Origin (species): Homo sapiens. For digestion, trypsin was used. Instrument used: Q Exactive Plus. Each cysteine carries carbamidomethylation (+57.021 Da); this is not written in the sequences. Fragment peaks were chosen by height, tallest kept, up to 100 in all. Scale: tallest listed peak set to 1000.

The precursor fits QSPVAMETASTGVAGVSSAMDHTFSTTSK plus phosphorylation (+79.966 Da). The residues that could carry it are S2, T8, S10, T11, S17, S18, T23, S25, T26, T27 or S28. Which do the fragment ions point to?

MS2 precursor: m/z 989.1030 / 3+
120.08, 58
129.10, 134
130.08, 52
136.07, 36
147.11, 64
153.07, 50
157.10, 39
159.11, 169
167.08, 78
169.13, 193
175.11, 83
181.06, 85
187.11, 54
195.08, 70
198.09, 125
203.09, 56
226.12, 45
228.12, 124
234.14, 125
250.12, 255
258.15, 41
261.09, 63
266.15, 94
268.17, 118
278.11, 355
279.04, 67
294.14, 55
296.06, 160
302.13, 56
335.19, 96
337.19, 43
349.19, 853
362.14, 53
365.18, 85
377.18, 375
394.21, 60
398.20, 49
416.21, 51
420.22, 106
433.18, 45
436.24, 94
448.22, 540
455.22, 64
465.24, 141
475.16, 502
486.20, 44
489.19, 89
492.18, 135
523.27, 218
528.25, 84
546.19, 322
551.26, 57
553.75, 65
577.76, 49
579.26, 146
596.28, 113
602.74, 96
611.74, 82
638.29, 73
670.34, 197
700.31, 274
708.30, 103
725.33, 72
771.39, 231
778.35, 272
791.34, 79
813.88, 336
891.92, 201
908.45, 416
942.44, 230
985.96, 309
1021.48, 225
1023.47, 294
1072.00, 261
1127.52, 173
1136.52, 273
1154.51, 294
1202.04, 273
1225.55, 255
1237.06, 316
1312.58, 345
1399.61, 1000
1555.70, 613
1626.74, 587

The modification must be on S2, not on T8, to fit b2 at 296.06, y22 2+ at 1072.00 and y24 2+ at 1202.04. y20 2+ at 985.96, y22 2+ at 1072.00 and y24 2+ at 1202.04: consistent with S2, not with S10. Placement on S2 fits y20 2+ at 985.96, y22 2+ at 1072.00 and y24 2+ at 1202.04; placement on T11 does not. Result: site S2, QS[+79.9663]PVAMETASTGVAGVSSAMDHTFSTTSK.

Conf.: 0.99
Peak assignments: imm F at 120.08; y1-H2O at 129.10; y1-NH3 at 130.08; y1 at 147.11; int(GV) at 157.10; int(VS) at 187.11; b2-H3PO4 at 198.09; int(AM) at 203.09; y2 at 234.14; int(TGV) at 258.15; int(ME) at 261.09; int(PVA) at 268.17; b2-NH3 at 279.04; b2 at 296.06; int(ETA) at 302.13; y3 at 335.19; int(MET) at 362.14; b4-H3PO4 at 394.21; int(AMET) at 433.18; y4 at 436.24; b5-H3PO4 at 465.24; b4-NH3 at 475.16; b4 at 492.18; y5 at 523.27; int(PVAME) at 528.25; b5-NH3 at 546.19; y10 2+ at 577.76; b6-H3PO4 at 596.28; y6 at 670.34; y13 2+ at 700.31; b7-H3PO4 at 725.33; y7 at 771.39; y15 2+ at 778.35; y16 2+ at 813.88; y18 2+ at 891.92; y8 at 908.45; y19 2+ at 942.44; y20 2+ at 985.96; y21 2+ at 1021.48; y9 at 1023.47; y22 2+ at 1072.00; y23-H2O 2+ at 1127.52; y23 2+ at 1136.52; y10 at 1154.51; y24 2+ at 1202.04; y11 at 1225.55; y12 at 1312.58; y13 at 1399.61; y15 at 1555.70; y16 at 1626.74